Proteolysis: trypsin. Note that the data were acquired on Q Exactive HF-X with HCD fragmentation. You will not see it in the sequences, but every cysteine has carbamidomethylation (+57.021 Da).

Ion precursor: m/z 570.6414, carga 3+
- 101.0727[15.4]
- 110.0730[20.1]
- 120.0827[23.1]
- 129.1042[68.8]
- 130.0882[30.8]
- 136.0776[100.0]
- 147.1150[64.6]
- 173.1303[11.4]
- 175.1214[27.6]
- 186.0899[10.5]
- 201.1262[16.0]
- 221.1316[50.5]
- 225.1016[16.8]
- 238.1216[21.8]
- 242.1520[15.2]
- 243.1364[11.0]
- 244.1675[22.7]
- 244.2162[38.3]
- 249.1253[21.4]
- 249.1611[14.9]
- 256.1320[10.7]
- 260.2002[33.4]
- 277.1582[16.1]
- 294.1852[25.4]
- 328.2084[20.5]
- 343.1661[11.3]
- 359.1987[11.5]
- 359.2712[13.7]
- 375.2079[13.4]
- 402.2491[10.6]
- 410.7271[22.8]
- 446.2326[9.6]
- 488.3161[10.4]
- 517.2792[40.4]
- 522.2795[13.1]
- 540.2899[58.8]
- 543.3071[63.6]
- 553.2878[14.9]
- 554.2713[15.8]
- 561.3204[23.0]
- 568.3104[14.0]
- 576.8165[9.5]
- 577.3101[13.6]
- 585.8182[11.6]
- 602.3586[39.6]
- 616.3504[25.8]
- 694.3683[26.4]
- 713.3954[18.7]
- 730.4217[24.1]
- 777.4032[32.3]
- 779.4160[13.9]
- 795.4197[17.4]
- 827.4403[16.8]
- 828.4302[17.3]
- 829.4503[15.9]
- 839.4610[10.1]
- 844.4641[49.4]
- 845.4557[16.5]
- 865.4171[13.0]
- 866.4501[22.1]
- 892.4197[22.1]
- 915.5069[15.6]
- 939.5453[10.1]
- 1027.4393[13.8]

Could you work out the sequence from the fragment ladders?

Precursor record: m/z 570.6414 | charge 3+ | neutral mass 1708.902 Da.

y-ion ladder, read starting at the C-terminus, from H2O plus a proton (19.018):
y1 147.1150: +128.0972 = K
y2 260.2002: +113.0852 = L/I
y3 359.2712: +99.0710 = V
y4 488.3161: +129.0449 = E
y5 602.3586: +114.0425 = N
y6 730.4217: +128.0631 = Q
y7 844.4641: +114.0424 = N
y8 915.5069: +71.0428 = A
Remainder from the last y ion to MH+: 794.40 = an unread stretch

Start at 1.007 (a proton) and follow the b series from the N-terminus:
b? 540.2899: +539.2826 = an unread stretch
b? 694.3683: +154.0784 = a gap that could be G + P
b? 795.4197: +101.0514 = T
b? 866.4501: +71.0304 = A

These singly charged ions give only part of the sequence: [gap 539.2826][gap 154.0784]TANQNEVLK. L stands for leucine or isoleucine, which have the same mass.

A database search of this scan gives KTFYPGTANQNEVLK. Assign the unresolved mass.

539.2826 Da is KTFY, whose residues add up to 539.274.
154.0784 Da is PG, whose residues add up to 154.074.
Peptide mass: 1708.878 Da (calculated).

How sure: very strong
Assignments:
ion	m/z
imm(Q)	101.0727
imm(F)	120.0827
y1-H2O	129.1042
y1-NH3	130.0882
imm(Y)	136.0776
y1	147.1150
int AN	186.0899
int TF-CO	221.1316
int PGT-H2O	238.1216
int TF	249.1253
int PGT	256.1320
y2	260.2002
int NEV	343.1661
y3	359.2712
y4	488.3161
b4-H2O	522.2795
b4	540.2899
y11-H2O++	576.8165
y11-NH3++	577.3101
y11++	585.8182
y5	602.3586
b6	694.3683
y6-NH3	713.3954
y6	730.4217
b7-H2O	777.4032
b7	795.4197
y7-NH3	827.4403
y7	844.4641
b8	866.4501
y8	915.5069
Likely co-fragmented peptide: NNHGSDGYSYVDLNR, 3+, precursor 570.93. Ions: y1 175.1214, y3 402.2491, y4 517.2792, y5 616.3504, y6 779.4160